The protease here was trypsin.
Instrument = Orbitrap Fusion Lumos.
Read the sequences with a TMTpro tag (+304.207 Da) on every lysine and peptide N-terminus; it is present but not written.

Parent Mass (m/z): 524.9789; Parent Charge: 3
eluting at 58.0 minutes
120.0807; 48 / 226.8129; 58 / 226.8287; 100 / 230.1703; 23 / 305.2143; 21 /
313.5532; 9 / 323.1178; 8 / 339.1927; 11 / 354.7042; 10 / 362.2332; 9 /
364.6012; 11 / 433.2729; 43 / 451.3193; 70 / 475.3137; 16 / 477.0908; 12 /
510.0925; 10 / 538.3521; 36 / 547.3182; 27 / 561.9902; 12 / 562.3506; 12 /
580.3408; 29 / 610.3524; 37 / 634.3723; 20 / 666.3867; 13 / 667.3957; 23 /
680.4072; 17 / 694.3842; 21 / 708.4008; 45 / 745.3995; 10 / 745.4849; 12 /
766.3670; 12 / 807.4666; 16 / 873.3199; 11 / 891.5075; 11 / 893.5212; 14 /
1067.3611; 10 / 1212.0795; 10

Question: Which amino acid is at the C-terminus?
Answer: Lysine, symbol K.

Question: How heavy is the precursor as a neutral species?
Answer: By the relation M = (m/z − 1.00728) × 3, M is 1571.915 Da.

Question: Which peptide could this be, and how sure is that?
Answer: QFQVVESK
Est. probability: 99%
Not ruled out: -

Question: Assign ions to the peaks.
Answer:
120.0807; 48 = immonium F / 226.8129; 58 = ? / 226.8287; 100 = ? / 230.1703; 23 = ? / 305.2143; 21 = cleaved tag /
313.5532; 9 = ? / 323.1178; 8 = ? / 339.1927; 11 = ? / 354.7042; 10 = ? / 362.2332; 9 = ? /
364.6012; 11 = ? / 433.2729; 43 = b1 / 451.3193; 70 = y1 / 475.3137; 16 = ? / 477.0908; 12 = ? /
510.0925; 10 = ? / 538.3521; 36 = y2 / 547.3182; 27 = ? / 561.9902; 12 = ? / 562.3506; 12 = ? /
580.3408; 29 = b2 / 610.3524; 37 = ? / 634.3723; 20 = ? / 666.3867; 13 = ? / 667.3957; 23 = y3 /
680.4072; 17 = a3 / 694.3842; 21 = ? / 708.4008; 45 = b3 / 745.3995; 10 = ? / 745.4849; 12 = ? /
766.3670; 12 = ? / 807.4666; 16 = b4 / 873.3199; 11 = ? / 891.5075; 11 = ? / 893.5212; 14 = ? /
1067.3611; 10 = ? / 1212.0795; 10 = ?

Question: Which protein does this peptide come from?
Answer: Cell wall-binding protein associated metalloendopeptidase (Bd0398, Q6MQR2), residues 72 to 79.